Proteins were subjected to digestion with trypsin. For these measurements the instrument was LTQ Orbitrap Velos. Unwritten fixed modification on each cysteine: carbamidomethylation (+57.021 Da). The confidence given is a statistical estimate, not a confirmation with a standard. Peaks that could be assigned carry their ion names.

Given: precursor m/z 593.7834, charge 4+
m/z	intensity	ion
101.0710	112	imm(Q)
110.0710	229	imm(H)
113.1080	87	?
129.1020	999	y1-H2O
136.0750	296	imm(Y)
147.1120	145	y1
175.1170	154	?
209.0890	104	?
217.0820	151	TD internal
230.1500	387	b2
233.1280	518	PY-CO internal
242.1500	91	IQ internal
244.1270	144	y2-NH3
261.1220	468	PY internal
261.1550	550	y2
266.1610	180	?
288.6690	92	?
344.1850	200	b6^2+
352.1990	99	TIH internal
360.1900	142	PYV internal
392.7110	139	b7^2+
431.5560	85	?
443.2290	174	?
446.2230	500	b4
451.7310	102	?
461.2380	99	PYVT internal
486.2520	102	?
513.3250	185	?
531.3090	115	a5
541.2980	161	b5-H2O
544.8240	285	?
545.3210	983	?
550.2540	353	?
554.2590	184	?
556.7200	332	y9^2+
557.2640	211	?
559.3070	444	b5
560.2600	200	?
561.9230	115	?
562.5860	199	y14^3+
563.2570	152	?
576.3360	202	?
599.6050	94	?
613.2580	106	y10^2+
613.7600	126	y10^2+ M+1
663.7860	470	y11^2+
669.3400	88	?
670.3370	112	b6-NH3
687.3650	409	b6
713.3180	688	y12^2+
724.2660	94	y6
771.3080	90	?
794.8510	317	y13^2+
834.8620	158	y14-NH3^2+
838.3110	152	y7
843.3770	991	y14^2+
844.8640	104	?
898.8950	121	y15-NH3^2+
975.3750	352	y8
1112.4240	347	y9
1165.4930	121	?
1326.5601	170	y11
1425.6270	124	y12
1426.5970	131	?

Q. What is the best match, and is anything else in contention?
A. TKTDIQPYVTIHHNCGMDNK
Assignment confidence: 0.99

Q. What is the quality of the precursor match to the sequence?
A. m/z (calc) = 593.7835; error = -0.2 ppm.

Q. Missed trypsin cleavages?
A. 1, C-terminal to K2.